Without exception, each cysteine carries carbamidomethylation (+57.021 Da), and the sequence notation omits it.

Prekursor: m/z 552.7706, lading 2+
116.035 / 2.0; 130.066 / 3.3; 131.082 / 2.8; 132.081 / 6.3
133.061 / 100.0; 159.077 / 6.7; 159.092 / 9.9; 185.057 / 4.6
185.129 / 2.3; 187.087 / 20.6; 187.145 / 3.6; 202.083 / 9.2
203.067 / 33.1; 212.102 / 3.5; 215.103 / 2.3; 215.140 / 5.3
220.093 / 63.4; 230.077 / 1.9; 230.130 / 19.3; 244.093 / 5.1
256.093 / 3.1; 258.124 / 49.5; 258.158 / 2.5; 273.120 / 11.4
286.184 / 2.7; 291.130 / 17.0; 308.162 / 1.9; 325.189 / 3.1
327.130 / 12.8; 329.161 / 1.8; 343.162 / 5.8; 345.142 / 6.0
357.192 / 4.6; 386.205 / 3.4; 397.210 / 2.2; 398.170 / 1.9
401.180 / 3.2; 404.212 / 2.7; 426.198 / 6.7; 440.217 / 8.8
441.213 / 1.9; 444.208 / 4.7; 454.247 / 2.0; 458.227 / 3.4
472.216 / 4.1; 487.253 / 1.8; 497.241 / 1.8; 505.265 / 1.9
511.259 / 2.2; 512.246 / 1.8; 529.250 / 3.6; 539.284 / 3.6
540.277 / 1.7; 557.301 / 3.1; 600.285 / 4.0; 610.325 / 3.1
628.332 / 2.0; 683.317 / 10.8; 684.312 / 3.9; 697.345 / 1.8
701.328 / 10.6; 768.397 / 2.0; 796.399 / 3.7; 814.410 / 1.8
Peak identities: y1+ (133.061), y2+ (220.093), b2+ (258.124), y2-NH3+ (203.067), a2+ (230.130), y3+ (291.130), DQT-H2O internal (327.130), y3-H2O+ (273.120), b6-H2O+ (683.317), b6+ (701.328), immonium W (159.092), y2-H2O+ (202.083), AS internal (159.077), DQT internal (345.142), VDQ internal (343.162), TI internal (215.140), DQ internal (244.093), VDQT internal (444.208), b3+ (357.192), b4+ (472.216), b5+ (600.285), b6-NH3+ (684.312), b7-H2O+ (796.399), TI-CO internal (187.145), y4-H2O+ (386.205), DQTI internal (458.227), WVD internal (401.180), AS-CO internal (131.082), y4+ (404.212), IA internal (185.129), VD internal (215.103), y1-NH3+ (116.035), y5+ (505.265), y5-H2O+ (487.253), b7+ (814.410)
Assignment: AWVDQTIASN
Estimated confidence: 99%
PTMs: none; Calculated mass: 1103.5247 Da; Precursor mass error: +1.7 ppm; Matched intensity: 80%; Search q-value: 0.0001; Organism: Danio rerio; Observed mass: 1103.527 Da

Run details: organism=Danio rerio. Experimental condition: material: gastrointestinal tract. Enzymatic digestion was performed using trypsin. Recorded with HCD fragmentation (instrument: Q Exactive HF).